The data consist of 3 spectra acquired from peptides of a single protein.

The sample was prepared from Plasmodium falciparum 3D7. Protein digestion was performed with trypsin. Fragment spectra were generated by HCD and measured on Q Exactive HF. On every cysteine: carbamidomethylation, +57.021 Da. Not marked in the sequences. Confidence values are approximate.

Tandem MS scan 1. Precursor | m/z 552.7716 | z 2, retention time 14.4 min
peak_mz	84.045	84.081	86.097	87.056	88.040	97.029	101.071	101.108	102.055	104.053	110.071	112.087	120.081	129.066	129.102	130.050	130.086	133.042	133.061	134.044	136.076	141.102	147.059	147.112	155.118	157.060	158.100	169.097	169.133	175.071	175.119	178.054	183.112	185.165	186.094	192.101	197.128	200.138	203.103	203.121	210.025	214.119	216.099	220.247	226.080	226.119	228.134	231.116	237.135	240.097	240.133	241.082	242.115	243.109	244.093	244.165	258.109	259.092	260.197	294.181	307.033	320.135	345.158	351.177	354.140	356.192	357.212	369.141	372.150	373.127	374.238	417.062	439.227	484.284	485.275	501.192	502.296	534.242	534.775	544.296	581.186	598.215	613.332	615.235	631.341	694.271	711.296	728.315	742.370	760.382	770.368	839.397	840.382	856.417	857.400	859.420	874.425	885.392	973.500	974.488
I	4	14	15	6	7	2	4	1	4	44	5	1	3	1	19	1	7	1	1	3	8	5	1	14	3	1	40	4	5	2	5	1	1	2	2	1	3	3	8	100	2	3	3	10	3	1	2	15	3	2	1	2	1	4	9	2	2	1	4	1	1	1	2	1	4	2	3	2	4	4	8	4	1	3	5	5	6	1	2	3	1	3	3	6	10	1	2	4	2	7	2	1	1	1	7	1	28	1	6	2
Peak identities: immonium E-H2O 84.045; immonium K-NH3 84.081; immonium L/I 86.097; immonium N 87.056; immonium Q 101.071; immonium K 101.108; immonium E 102.055; immonium M 104.053; y1-H2O 129.102; y1-NH3 130.086; y1 147.112; NI-CO internal 200.138; a2 203.121; VN internal 214.119; NE-CO internal 216.099; NE-H2O internal 226.080; NI internal 228.134; b2 231.116; EQ-H2O internal 240.097; EE-H2O internal 241.082; QN internal 243.109; NE internal 244.093; EQ internal 258.109; EE internal 259.092; y2 260.197; b3 345.158; EQN-H2O internal 354.140; QNI internal 356.192; y3-NH3 357.212; EQN internal 372.150; y3 374.238; y4-H2O 484.284; y4-NH3 485.275; NEEQ internal 501.192; y4 502.296; y5-H2O 613.332; y5 631.341; y6-H2O 742.370; y6 760.382; y7-H2O 856.417; y7-NH3 857.400; y7 874.425; y8 973.500
Possible peptides:
* MVNEEQNIK | 99%

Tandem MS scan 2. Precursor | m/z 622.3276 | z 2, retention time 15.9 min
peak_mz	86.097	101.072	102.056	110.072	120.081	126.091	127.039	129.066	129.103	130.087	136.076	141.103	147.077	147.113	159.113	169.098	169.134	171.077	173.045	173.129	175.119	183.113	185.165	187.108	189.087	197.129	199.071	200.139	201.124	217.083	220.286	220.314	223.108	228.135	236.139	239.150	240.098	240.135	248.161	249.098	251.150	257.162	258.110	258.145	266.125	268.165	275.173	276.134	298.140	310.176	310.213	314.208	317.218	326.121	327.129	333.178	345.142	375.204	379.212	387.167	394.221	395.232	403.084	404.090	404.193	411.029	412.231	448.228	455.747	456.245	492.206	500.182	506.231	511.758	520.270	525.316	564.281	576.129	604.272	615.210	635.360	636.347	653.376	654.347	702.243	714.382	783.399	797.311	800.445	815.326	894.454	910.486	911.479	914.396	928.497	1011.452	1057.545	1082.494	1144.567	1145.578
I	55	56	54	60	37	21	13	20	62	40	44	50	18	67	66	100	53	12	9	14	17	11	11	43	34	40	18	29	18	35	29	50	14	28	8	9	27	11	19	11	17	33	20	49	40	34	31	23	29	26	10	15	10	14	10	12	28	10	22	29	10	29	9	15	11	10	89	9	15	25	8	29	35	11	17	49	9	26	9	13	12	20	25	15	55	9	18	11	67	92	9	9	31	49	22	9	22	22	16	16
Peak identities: immonium L/I 86.097; immonium Q 101.072; immonium E 102.056; immonium H 110.072; immonium F 120.081; y1-H2O 129.103; y1-NH3 130.087; y1 147.113; a2 159.113; b2-H2O 169.098; b2 187.108; y2-H2O 257.162; y2-NH3 258.145; y2 275.173; b3-H2O 298.140; SEQ-H2O internal 327.129; SEQ internal 345.142; QLH internal 379.212; y3-H2O 394.221; QFQ internal 404.193; y3 412.231; y7-NH3^2+ 456.245; y8-H2O^2+ 520.270; y4 525.316; y9-NH3^2+ 564.281; y5-NH3 636.347; y5 653.376; y6 800.445; y7-NH3 911.479; y7 928.497; y8 1057.545; y9 1144.567; y9 isotope 1145.578
Possible peptides:
* VSEQFQLHQK | 99%

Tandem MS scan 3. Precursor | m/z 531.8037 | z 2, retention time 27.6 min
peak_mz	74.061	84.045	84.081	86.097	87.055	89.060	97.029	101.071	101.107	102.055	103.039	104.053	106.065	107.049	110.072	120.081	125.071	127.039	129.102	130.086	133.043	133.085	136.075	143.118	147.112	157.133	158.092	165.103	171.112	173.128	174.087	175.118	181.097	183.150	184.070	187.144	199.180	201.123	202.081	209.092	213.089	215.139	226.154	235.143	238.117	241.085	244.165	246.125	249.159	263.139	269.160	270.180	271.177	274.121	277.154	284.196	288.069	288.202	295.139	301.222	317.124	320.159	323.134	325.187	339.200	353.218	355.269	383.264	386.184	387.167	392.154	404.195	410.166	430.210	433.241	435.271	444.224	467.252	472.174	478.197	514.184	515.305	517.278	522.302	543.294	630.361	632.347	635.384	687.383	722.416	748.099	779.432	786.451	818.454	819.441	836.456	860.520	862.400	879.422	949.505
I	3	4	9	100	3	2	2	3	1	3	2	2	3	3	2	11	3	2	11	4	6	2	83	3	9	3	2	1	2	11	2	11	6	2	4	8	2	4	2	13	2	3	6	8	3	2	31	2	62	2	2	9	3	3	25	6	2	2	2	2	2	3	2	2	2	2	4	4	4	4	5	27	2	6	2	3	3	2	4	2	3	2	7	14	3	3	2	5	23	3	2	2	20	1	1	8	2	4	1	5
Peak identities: immonium K-NH3 84.081; immonium L/I 86.097; immonium K 101.107; y1-H2O 129.102; y1-NH3 130.086; immonium C(cam) 133.043; immonium Y 136.075; GL-CO internal 143.118; y1 147.112; GL internal 171.112; y2-H2O 226.154; YV-CO internal 235.143; y2 244.165; IC-CO internal 246.125; a2 249.159; YV internal 263.139; VGL internal 270.180; IC internal 274.121; b2 277.154; GLI internal 284.196; YVG internal 320.159; VGLI internal 383.264; y3-H2O 386.184; y3-NH3 387.167; y3 404.195; b4 433.241; GLIC internal 444.224; y4 517.278; y5 630.361; y6 687.383; y7 786.451; b7 819.441; y8 949.505
Possible peptides:
* IYVGLICPK | 99%

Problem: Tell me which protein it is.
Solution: HECT-type E3 ubiquitin transferase (PF3D7_0826100, Q8IB94).